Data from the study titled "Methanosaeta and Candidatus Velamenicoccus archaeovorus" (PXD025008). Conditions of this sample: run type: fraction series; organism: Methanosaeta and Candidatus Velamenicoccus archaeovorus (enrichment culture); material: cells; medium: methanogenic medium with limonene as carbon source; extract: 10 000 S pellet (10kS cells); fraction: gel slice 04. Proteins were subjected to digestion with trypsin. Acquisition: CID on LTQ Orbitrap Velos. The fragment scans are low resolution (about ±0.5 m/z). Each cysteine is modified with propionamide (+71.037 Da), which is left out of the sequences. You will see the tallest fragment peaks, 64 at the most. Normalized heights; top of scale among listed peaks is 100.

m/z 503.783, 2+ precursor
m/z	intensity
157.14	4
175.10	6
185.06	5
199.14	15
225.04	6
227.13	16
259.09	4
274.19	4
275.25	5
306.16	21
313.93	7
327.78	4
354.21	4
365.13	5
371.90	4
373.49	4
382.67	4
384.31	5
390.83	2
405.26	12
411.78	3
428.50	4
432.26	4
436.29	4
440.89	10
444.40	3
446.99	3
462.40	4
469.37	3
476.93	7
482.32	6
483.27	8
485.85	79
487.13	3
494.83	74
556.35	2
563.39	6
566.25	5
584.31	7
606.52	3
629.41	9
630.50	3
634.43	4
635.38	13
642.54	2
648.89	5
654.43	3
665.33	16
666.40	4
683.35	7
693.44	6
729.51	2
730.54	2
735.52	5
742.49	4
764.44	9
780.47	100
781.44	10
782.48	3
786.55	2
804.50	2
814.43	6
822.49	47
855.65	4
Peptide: LISSVAASMK 0.99
PTMs: none
Monoisotopic mass: 1005.5529 Da
Share of listed intensity explained: 37%
Backbone bonds with an ion: 5 of 9
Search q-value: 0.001
Measured neutral mass: 1005.551 Da
Interpreted peaks: [(365.13, "y3"), (436.29, "y4"), (693.44, "y7"), (780.47, "y8"), (227.13, "b2"), (642.54, "b7"), (729.51, "b8"), (482.32, "b5-H2O"), (199.14, "a2"), (494.83, "p-H2O++"), (781.44, "y8 iso1")]